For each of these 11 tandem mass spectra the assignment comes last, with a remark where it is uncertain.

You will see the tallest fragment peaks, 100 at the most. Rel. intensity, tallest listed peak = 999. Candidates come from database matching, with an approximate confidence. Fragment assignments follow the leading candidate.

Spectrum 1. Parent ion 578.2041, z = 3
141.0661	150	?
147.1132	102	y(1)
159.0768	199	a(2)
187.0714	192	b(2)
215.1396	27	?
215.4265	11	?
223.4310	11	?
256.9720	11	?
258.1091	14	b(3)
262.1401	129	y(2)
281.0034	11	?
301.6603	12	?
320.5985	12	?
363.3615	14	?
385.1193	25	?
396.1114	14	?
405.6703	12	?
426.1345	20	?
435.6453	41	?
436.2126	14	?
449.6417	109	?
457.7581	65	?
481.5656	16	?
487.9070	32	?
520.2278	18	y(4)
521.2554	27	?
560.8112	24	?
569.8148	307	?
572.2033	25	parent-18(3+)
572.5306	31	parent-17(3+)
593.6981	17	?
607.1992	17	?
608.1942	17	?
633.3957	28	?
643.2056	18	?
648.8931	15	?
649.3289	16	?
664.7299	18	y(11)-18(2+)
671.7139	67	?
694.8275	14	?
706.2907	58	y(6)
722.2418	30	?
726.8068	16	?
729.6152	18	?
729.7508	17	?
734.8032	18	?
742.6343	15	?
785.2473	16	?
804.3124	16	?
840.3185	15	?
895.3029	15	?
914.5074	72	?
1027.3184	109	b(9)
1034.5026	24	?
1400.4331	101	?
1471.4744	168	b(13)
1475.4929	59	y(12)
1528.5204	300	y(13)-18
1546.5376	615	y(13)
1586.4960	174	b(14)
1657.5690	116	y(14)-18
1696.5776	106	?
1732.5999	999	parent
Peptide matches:
- GEAEQSEEEGEEEDK and a calcium ion in place of two protons (+37.947 Da), position not fixed by the fragments 40%

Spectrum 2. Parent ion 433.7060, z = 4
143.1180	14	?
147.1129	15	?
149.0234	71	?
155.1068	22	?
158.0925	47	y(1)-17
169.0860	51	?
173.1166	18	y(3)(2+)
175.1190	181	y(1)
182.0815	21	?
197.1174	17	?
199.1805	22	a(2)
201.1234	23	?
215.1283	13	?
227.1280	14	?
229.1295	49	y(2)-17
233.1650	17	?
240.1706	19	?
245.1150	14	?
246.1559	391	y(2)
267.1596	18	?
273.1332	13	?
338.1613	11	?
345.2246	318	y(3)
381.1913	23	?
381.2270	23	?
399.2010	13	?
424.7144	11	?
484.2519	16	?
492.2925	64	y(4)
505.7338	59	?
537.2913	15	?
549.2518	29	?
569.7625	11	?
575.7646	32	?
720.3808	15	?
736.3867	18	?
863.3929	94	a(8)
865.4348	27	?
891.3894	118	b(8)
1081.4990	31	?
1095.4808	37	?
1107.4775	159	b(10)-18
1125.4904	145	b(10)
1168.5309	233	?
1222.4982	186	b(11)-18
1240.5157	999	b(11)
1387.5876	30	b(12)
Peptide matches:
- IIQGPQESFSDFVAR plus a calcium ion in place of two protons (+37.947 Da), site not determined 40%

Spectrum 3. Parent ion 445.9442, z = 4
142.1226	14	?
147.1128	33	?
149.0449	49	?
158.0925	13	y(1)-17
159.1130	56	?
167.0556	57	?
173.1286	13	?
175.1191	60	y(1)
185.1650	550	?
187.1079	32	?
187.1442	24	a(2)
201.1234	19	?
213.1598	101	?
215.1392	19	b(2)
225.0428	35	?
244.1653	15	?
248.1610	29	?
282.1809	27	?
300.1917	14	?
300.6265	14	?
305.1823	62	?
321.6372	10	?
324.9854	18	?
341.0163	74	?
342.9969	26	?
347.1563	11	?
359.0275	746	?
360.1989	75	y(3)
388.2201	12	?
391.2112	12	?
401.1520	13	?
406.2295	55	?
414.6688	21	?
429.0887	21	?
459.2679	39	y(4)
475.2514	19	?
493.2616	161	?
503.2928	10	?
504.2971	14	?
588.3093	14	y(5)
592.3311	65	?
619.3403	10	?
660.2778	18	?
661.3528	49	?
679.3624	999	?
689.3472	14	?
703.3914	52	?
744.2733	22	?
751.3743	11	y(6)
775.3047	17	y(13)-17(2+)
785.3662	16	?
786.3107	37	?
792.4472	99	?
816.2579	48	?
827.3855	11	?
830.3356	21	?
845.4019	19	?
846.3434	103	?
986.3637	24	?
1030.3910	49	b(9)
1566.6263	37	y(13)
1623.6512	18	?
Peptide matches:
- ITPAHDQNDYEVGQR + a calcium ion in place of two protons (+37.947 Da) (site open) 40%

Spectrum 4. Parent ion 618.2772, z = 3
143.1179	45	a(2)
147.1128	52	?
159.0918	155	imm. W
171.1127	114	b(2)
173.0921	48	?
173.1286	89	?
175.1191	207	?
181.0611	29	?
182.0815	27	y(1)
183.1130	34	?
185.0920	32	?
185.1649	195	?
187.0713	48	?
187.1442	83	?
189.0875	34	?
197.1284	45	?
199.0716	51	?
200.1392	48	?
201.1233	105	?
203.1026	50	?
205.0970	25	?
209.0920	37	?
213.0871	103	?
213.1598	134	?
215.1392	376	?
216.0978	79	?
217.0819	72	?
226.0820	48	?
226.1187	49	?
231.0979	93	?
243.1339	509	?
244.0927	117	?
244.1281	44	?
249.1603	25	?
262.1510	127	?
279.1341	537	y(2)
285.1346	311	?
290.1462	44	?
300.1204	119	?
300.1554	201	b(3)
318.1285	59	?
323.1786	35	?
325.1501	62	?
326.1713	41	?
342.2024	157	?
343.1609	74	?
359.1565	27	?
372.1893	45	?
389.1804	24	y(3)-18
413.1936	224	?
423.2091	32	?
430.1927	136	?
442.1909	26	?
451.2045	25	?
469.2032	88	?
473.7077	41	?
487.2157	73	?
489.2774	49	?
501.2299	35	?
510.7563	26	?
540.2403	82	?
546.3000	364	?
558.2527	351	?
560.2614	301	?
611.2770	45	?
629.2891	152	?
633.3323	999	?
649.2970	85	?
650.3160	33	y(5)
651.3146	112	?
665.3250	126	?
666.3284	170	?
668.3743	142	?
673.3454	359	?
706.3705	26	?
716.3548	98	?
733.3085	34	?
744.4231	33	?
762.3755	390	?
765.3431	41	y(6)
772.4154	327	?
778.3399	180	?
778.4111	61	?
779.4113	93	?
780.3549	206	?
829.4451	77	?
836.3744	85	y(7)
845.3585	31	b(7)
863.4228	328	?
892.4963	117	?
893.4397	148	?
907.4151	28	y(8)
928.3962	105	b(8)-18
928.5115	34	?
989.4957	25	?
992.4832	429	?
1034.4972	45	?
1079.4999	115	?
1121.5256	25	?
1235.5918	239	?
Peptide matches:
- LGEMWNNTAADDKQPY 90%
Molecular formula: C80H117N21O28S
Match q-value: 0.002
Protein match: High mobility group protein B1 (Hmgb1, P63158)
Termini: one end was not made by the enzyme

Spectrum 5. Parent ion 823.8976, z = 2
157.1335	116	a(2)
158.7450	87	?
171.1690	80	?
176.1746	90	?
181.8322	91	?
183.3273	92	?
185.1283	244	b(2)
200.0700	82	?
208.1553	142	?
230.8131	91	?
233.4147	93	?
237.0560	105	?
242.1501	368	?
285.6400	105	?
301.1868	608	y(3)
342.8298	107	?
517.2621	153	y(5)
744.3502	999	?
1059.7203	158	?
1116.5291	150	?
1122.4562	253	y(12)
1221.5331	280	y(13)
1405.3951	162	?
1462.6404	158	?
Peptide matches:
- ALLQVDSGSGSDSEPGK 90%
Molecular formula: C67H111N19O29
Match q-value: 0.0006
Protein match: G kinase-anchoring protein 1 (Gkap1, Q9JMB0)
Termini: one end was not made by the enzyme

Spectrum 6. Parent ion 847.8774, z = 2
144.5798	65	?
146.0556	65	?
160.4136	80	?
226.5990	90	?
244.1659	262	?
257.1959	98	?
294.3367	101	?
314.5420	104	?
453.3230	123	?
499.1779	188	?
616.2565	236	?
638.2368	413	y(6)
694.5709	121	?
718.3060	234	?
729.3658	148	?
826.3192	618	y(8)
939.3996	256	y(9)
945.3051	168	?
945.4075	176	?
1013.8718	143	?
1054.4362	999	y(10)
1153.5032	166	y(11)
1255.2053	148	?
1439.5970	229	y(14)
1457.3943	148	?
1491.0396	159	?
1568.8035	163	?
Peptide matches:
- AALGDNVDISTPNDGDV plus a sodium ion in place of a proton (+21.982 Da), site not determined 40%

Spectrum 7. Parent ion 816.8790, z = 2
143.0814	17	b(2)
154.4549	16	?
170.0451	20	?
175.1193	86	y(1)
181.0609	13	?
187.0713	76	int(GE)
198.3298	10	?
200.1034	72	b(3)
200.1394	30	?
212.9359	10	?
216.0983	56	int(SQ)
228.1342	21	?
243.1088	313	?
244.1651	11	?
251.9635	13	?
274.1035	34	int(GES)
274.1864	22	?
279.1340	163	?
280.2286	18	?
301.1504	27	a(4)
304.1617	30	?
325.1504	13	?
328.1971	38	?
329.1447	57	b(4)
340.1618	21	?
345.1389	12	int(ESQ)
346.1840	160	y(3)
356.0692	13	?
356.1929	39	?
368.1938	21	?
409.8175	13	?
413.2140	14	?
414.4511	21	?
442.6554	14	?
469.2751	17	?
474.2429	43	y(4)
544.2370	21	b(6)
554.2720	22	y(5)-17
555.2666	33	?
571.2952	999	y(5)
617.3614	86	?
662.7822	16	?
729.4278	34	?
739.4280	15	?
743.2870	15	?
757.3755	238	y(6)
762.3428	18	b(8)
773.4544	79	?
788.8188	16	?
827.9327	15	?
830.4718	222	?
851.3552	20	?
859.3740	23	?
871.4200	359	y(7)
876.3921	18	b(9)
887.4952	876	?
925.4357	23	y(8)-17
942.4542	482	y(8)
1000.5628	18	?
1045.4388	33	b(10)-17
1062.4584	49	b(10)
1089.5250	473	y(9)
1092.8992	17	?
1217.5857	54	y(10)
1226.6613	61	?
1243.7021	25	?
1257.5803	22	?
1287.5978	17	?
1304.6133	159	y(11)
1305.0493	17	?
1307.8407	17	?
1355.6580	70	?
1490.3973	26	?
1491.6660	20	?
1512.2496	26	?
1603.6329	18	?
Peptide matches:
- AAGESQFANWPQGNR 75%

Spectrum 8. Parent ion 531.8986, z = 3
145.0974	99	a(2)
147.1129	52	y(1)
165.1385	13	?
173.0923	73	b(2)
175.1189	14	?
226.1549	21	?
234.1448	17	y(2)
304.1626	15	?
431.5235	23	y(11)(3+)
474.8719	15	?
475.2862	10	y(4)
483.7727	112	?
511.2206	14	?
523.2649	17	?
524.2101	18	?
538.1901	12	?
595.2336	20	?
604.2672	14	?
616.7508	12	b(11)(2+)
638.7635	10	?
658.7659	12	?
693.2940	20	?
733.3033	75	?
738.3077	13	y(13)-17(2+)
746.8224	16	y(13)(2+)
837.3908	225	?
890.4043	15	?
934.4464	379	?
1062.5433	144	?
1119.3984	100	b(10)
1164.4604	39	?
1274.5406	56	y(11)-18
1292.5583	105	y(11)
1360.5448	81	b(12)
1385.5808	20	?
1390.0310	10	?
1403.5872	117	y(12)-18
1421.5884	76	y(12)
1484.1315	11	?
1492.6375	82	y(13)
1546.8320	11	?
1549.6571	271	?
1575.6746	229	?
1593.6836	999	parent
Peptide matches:
- TAEHEAAQQDLQSK plus a calcium ion in place of two protons (+37.947 Da), site not determined 90%
Protein match: Kinectin (Ktn1, Q61595)

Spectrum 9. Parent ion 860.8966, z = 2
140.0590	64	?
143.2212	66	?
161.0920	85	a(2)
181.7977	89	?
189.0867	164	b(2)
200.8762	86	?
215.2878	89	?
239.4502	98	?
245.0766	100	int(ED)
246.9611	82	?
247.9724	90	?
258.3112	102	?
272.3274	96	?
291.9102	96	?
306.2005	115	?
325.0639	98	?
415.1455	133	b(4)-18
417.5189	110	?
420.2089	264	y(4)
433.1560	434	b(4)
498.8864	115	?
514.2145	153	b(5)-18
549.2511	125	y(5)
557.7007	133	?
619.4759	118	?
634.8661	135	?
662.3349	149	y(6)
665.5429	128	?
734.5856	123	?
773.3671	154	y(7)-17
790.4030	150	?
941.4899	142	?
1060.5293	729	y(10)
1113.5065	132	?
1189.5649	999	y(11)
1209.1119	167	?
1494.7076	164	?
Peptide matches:
- TSEDVEGNVQLETGDK 99%
Molecular formula: C69H113N19O32
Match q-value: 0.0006
Protein match: Cold shock domain-containing protein E1 (Csde1, Q91W50)
Termini: one end was not made by the enzyme

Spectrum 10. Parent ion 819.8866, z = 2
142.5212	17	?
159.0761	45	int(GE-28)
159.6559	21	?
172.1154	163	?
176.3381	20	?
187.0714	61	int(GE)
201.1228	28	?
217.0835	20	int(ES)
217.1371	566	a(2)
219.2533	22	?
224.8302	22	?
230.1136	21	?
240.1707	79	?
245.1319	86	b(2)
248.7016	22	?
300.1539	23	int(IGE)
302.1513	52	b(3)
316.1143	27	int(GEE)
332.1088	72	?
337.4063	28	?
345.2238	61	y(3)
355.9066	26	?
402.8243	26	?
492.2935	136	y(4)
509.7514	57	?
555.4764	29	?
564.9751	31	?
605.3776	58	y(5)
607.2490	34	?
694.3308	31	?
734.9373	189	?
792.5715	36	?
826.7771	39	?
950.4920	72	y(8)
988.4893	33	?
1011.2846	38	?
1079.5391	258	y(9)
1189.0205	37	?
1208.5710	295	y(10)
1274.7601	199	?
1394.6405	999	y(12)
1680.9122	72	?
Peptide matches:
- MIGEEEESEIFGLR 99%
Molecular formula: C70H111N17O26S
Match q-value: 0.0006
Protein match: Ribosomal oxygenase 2 (Riox2, Q8CD15)
Termini: one end was not made by the enzyme

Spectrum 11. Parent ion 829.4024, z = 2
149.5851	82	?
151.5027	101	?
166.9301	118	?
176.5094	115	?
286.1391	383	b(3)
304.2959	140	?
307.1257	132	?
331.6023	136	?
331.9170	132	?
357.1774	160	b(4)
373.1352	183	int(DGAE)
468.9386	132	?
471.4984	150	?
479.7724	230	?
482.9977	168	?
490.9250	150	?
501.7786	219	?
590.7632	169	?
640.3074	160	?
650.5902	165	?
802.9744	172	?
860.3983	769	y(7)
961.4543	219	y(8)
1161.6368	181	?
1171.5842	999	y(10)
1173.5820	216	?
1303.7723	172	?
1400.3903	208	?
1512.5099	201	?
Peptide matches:
- IDGAEPLTPQETEEK isolated at M+1 90%
Molecular formula: C70H113N17O29
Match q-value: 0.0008
Protein match: SWI/SNF-related matrix-associated actin-dependent regulator of chromatin subfamily A member 1 (Smarca1, Q6PGB8)

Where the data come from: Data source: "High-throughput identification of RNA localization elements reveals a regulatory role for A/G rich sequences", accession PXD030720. In terms of species, the sample is from Mus musculus. The study identifies RNA sequence elements in mouse 3′ UTRs that direct transcripts to neurites, using a massively parallel reporter assay in neuronal cell lines. Proteins binding the identified localization elements were found by pull-down with desthiobiotinylated RNA probes from lysates of differentiated CAD or N2a cells, followed by LC-MS/MS. Proteins were cut into peptides with trypsin. Acquisition was done on Q Exactive HF. Fragment peaks have been charge-reduced to 1+ wherever their charge could be determined.